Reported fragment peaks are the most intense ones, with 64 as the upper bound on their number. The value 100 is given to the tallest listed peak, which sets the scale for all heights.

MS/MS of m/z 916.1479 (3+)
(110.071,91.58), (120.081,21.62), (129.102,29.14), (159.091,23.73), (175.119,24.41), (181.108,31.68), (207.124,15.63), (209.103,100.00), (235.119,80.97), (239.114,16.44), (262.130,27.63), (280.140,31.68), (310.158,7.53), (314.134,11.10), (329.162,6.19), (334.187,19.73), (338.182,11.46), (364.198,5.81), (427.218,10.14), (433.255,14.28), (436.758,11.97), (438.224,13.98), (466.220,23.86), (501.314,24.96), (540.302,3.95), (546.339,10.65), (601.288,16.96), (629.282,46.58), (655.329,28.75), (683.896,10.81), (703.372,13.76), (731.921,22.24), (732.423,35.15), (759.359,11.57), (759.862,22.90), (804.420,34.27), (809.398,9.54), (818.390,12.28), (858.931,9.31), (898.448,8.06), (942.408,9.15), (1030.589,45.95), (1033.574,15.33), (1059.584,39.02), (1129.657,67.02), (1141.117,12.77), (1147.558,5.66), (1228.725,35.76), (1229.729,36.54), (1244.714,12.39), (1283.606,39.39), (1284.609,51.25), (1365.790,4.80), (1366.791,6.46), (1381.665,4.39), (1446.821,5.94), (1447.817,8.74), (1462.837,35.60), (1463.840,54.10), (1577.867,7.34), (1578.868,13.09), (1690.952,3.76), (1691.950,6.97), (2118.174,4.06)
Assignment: unassigned

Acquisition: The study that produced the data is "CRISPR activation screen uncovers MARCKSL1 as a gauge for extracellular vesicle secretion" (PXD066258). Organism of origin: Homo sapiens. Digestion of the proteins employed trypsin. Fragmentation: HCD.